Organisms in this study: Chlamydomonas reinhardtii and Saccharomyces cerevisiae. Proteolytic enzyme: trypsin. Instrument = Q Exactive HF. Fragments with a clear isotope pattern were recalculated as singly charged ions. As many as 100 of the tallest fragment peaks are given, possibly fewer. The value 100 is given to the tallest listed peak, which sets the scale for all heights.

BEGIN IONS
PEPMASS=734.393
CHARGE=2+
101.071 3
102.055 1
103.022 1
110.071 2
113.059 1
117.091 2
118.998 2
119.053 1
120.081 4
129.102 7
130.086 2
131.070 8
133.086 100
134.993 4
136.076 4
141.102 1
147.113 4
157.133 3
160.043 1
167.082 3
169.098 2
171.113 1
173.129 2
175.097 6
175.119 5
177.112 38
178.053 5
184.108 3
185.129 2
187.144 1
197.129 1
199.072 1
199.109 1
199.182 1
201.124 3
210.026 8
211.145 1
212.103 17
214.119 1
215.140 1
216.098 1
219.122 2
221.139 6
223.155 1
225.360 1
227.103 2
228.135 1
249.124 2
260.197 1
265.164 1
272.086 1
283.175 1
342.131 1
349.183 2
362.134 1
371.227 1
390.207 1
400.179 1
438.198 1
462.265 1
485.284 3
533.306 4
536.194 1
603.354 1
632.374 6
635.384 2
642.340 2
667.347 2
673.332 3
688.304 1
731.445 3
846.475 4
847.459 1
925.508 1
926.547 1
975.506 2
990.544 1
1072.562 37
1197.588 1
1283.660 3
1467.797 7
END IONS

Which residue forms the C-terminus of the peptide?
R = arginine.

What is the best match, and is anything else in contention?
AIPNPEDVVAISSR [secure, 99%]

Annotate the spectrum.
mz,ion
102.055,E immonium
157.133,a2
175.119,y1
185.129,b2
342.131,PED internal
349.183,y3
371.227,VAIS internal
438.198,PNPE internal
462.265,y4
533.306,y5
632.374,y6
642.340,y12^2
731.445,y7
846.475,y8
975.506,y9
1072.562,y10
1283.660,y12

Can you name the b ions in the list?
b2.